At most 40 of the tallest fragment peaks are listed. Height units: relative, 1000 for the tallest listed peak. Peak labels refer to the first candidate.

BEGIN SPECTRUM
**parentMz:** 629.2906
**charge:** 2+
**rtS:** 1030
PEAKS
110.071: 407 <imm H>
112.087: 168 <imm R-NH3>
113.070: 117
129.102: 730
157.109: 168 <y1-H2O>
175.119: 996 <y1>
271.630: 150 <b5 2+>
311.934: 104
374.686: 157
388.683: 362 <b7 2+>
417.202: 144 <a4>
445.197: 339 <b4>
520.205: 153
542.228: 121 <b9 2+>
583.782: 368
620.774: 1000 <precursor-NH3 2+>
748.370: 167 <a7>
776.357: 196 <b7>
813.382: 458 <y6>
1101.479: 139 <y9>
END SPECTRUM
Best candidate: RGC(+57.02)APPHFC(+57.02)R (0.98)
Modified residues: carbamidomethylation on C3 and carbamidomethylation on C9
Molecular formula: C52H80N20O13S2
Calculated monoisotopic mass: 1256.5655 Da
Share of listed intensity explained: 75%
Cleavages seen: 5 of 9
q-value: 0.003
Organism: Dreissena polymorpha
Precursor neutral mass: 1256.567 Da
Residues whose order the peaks leave open: G2-A4, P6-H7, F8-C9

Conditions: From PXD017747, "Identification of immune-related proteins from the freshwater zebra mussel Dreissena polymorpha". Sampled organism(s): Dreissena polymorpha. Digestion was done with trypsin. The data come from Q Exactive HF.